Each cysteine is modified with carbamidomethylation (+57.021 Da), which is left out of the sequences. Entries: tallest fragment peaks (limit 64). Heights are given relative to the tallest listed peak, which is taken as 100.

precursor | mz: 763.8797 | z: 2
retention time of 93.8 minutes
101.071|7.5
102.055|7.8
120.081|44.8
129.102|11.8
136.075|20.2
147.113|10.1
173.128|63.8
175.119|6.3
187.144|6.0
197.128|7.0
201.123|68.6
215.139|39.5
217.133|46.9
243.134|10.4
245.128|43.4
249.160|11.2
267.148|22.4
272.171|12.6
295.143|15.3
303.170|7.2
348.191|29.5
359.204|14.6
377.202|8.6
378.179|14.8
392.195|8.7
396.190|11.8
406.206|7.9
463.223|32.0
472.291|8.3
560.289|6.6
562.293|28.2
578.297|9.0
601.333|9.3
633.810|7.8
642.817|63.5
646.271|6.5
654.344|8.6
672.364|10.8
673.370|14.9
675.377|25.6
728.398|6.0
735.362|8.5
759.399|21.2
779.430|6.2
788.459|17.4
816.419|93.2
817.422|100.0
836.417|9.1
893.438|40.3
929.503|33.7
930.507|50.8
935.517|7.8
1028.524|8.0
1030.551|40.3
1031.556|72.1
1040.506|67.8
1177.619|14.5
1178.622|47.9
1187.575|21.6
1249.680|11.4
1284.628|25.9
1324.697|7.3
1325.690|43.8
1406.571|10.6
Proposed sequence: EIPFFGTMQVTEK (near certain)
Modifications: none
Chemical formula: C70H107N15O21S
Share of listed intensity explained: 25%
Bond coverage: 7 of 12
Measured neutral mass: 1525.745 Da
Order taken from the database: E1-I2, T7-V10, T11-E12
Assignments: 147.113 = y1, 377.202 = y3, 836.417 = y7, 893.438 = y8, 1040.506 = y9, 1187.575 = y10, 1284.628 = y11, 642.817 = y11++, 243.134 = b2, 129.102 = y1-H2O, 633.810 = y11-H2O++, 102.055 = a1, 215.139 = a2, 392.195 = PFF internal, 101.071 = immonium Q, 120.081 = immonium F
Likely also present: TVFFTIGSAELSPR/2 at m/z 762.90, with 175.119 = y1, 201.123 = b2, 272.171 = y2, 348.191 = b3, 359.204 = y3, 601.333 = y5, 672.364 = y6, 759.399 = y7, 816.419 = y8, 929.503 = y9, 1030.551 = y10, 1177.619 = y11

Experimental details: The enzyme used for digestion was trypsin. The spectra come from Orbitrap Exploris 480, and fragmentation was by HCD.